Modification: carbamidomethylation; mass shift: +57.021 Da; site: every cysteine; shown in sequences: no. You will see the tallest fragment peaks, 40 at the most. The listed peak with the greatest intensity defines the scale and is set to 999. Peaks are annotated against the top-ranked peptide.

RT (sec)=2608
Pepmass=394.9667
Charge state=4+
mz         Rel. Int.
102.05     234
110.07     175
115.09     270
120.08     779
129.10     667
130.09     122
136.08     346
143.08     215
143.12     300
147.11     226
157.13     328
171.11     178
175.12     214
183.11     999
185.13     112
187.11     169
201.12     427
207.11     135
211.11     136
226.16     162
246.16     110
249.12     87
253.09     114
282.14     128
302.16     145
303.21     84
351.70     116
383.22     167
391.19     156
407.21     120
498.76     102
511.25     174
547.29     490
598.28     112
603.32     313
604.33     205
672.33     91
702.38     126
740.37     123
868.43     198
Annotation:
mz,ion
175.12,y1 +R
246.16,y2 +A
383.22,y3 +H
740.37,y6 +EEV
868.43,y7 +Q
498.76,y8++ +K
547.29,y9++ +P
211.11,b2-H2O
282.14,b3-H2O
102.05,a1
201.12,a2
110.07,imm H
Plausible peptides:
  EVAALPKQEEVHAR, 0.99
Chemical formula: C68H113N21O22
Monoisotopic mass: 1575.8369 Da
Cleavages seen: 7 of 13
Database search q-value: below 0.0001
Neutral mass: 1575.838 Da
Order not fixed by the main ion series: E1-L5, E9-V11

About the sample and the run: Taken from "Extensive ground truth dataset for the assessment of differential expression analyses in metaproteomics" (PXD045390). For digestion, trypsin was used. Fragmentation was carried out by HCD, with Orbitrap Exploris 480 as the instrument.